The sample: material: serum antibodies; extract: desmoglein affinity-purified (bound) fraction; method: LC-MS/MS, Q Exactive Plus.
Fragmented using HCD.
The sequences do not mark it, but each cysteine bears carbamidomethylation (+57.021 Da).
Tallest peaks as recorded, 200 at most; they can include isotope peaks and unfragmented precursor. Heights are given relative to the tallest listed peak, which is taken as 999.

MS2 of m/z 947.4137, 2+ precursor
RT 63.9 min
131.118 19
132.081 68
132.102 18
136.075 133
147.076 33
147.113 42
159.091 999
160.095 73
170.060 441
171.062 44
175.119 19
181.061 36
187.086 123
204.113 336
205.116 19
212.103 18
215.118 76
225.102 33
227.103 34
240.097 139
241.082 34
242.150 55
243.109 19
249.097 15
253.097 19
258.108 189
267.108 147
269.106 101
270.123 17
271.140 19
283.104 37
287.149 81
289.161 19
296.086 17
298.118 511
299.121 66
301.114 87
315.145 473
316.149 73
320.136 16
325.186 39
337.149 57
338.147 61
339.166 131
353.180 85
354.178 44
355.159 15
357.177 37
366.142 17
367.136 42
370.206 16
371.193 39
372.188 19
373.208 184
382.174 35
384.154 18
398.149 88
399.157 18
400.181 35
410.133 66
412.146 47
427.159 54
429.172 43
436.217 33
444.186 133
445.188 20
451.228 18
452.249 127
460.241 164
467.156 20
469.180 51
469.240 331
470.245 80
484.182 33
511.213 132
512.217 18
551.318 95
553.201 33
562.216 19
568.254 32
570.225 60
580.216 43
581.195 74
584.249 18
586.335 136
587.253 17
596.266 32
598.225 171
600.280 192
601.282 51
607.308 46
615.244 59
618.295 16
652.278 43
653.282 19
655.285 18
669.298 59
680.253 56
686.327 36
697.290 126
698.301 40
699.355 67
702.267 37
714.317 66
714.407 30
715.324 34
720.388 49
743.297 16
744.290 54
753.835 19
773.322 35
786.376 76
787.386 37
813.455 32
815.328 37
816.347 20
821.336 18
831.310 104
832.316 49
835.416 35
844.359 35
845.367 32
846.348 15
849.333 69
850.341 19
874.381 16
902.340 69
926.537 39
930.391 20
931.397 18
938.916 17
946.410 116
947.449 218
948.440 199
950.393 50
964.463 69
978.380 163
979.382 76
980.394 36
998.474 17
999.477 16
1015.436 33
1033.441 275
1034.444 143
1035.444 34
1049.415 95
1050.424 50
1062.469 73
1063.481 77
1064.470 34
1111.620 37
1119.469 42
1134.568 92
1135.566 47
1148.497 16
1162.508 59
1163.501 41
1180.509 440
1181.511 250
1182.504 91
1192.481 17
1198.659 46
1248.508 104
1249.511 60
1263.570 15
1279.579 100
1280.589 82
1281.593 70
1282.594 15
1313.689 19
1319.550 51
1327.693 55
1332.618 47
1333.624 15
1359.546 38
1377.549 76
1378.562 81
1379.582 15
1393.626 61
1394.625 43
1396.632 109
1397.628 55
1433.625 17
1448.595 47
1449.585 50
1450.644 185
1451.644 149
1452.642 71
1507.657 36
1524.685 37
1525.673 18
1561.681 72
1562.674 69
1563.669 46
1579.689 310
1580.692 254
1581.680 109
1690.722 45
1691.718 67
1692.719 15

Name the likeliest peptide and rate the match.
WQEGNVFSCSVMHEAL [secure, 99%]

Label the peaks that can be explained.
132.102 [y1 +L], 469.240 [y4 +HEA], 600.280 [y5 +M], 699.355 [y6 +V], 786.376 [y7 +S], 1033.441 [y9 +SC], 1180.509 [y10 +F], 1279.579 [y11 +V], 1393.626 [y12 +N], 1450.644 [y13 +G], 1579.689 [y14 +E], 315.145 [b2 +WQ], 444.186 [b3 +E], 615.244 [b5 +GN], 714.317 [b6 +V], 1691.718 [b14], 846.348 [b14^2+], 451.228 [y4-H2O], 1015.436 [y9-H2O], 1162.508 [y10-H2O], 1433.625 [y13-NH3], 1561.681 [y14-H2O], 1690.722 [y15-NH3], 298.118 [b2-NH3], 427.159 [b3-NH3], 484.182 [b4-NH3], 598.225 [b5-NH3], 697.290 [b6-NH3], 844.359 [b7-NH3], 773.322 [b13-NH3^2+], 287.149 [a2], 587.253 [a5], 686.327 [a6], 938.916 [precursor-NH3^2+], 240.097 [int QE-H2O], 249.097 [int HE-H2O], 258.108 [int QE], 267.108 [int HE], 269.106 [int MH], 271.140 [int GNV], 283.104 [int EGN-H2O], 301.114 [int EGN], 320.136 [int HEA-H2O], 338.147 [int HEA], 398.149 [int MHE], 400.181 [int EGNV], 429.172 [int QEGN], 159.091 [imm(W)], 160.095 [imm(W) 13C], 299.121 [b2-NH3 13C], 316.149 [b2 13C], 399.157 [int MHE 13C], 445.188 [b3 13C], 470.245 [y4 13C], 601.282 [y5 13C], 715.324 [b6 13C], 787.386 [y7 13C], 845.367 [b7-NH3 13C], 1034.444 [y9 13C], 1035.444 [y9 13C2], 1181.511 [y10 13C], 1280.589 [y11 13C], 1281.593 [y11 13C2], 1282.594 [y11 13C3], 1394.625 [y12 13C], 1451.644 [y13 13C], 1452.642 [y13 13C2], 1562.674 [y14-H2O 13C], 1563.669 [y14-H2O 13C2], 1580.692 [y14 13C], 1692.719 [b14 13C]

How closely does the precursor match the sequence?
Using the theoretical m/z of 947.4166, one obtains an error of -3.0 ppm.